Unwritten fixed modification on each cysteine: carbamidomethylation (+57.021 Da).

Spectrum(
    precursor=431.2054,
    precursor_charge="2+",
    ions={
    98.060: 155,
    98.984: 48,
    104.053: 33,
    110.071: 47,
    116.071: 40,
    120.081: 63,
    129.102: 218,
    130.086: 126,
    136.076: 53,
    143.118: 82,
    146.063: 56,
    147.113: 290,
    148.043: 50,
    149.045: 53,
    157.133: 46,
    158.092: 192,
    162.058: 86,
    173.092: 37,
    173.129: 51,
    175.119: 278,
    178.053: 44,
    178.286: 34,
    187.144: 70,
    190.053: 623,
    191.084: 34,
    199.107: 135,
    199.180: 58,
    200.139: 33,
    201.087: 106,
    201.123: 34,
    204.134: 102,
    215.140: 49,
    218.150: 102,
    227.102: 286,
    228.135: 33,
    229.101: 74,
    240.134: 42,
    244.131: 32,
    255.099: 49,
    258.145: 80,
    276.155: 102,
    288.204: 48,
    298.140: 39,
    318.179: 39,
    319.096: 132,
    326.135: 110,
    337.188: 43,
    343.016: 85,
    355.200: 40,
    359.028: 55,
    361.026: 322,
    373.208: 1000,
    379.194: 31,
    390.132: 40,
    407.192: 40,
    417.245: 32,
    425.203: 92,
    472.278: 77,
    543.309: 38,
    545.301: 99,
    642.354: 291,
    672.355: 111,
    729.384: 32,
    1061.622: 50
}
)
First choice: (ac)-M(ox)EAVPEK [near certain, 99%]
Chemical formula: C36H60N8O14S
Monoisotopic mass: 860.3950 Da
Source protein: Large ribosomal subunit protein uL30 (Rpl7, P14148)
Order taken from the database: none
Fragment ions: 147.113 [y1], 276.155 [y2], 373.208 [y3], 472.278 [y4], 543.309 [y5], 672.355 [y6], 190.053 [b1], 319.096 [b2], 390.132 [b3], 129.102 [y1-H2O], 130.086 [y1-NH3], 258.145 [y2-H2O], 355.200 [y3-H2O], 255.099 [b2-CH4SO], 326.135 [b3-CH4SO], 425.203 [b4-CH4SO], 162.058 [a1], 104.053 [immonium M]

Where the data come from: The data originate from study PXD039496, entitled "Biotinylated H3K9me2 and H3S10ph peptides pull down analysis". The biological material was derived from Mus musculus. Mouse spermatogonial stem cells were differentiated in vitro for 48 h by co-culture with testicular somatic cells, and lysates were used for pull-down with biotinylated histone H3 peptides. Unmodified H3, H3K9me2 and H3S10ph peptide baits (three replicates each) were compared to identify modification-specific binding proteins. Recorded for this sample: strain: EGFP-SSC cell line; material: spermatogonial stem cell lysate; treatment: H3S10ph peptide bait; time: 48 h differentiation co-culture; extract: biotin-streptavidin peptide pull-down, on-bead digest. Proteins were cut into peptides with trypsin. Note that the instrument was Orbitrap Fusion Lumos. Where isotope peaks gave a fragment's charge, it was converted to its singly charged m/z.